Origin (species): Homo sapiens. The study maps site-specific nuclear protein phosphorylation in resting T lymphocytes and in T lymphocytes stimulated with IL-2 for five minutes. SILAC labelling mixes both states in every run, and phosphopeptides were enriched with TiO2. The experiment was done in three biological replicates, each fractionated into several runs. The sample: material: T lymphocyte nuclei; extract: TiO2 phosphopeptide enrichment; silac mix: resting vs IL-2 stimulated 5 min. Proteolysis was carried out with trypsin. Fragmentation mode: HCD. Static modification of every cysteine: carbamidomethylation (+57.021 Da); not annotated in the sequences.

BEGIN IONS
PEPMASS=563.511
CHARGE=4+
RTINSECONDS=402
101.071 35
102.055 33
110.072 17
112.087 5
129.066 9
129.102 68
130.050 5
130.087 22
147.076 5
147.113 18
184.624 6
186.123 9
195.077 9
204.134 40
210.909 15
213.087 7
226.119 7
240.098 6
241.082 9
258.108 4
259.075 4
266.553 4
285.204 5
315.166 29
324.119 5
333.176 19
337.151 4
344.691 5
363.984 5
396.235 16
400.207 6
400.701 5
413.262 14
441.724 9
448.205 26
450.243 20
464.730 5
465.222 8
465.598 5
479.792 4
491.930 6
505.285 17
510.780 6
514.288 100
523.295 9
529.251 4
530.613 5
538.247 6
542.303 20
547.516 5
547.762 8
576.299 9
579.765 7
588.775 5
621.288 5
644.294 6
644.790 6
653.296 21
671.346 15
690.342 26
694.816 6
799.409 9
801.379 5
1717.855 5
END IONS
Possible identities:
#1 RKQEEQM(ox)ETEQQNKDEGK (0.99)
Elemental formula: C88H147N29O38S
Theoretical neutral mass: 2250.0183 Da
Cleavages seen: 14 of 17
From protein: PC4 and SFRS1-interacting protein (PSIP1, O75475)
Residues: 316-333
Measured neutral mass: 2250.015 Da
Residues whose order the peaks leave open: R1-K2, M7-E8
What each peak is:
| m/z | ion |
|---|---|
| 101.071 | imm Q |
| 102.055 | imm E |
| 112.087 | imm R-NH3 |
| 129.102 | y1-H2O |
| 130.087 | y1-NH3 |
| 147.113 | y1 |
| 186.123 | y2-H2O |
| 204.134 | y2 |
| 240.098 | int QE-H2O |
| 258.108 | int QE |
| 285.204 | b2 |
| 315.166 | y3-H2O |
| 333.176 | y3 |
| 396.235 | b3-NH3 |
| 400.207 | b6 2+ |
| 400.701 | y7-H2O 2+ |
| 413.262 | b3 |
| 448.205 | y4 |
| 464.730 | y8-H2O 2+ |
| 465.222 | y8-NH3 2+ |
| 538.247 | b8 2+ |
| 542.303 | b4 |
| 547.516 | p-CH4SO 4+ |
| 547.762 | p-CH4SO 4+ isotope |
| 576.299 | y5 |
| 579.765 | b9-H2O 2+ |
| 588.775 | b9 2+ |
| 644.294 | b10-H2O 2+ |
| 644.790 | b10-H2O 2+ isotope |
| 653.296 | b10 2+ |
| 671.346 | b5 |
| 690.342 | y6 |
| 799.409 | b6 |
| 801.379 | y7-NH3 |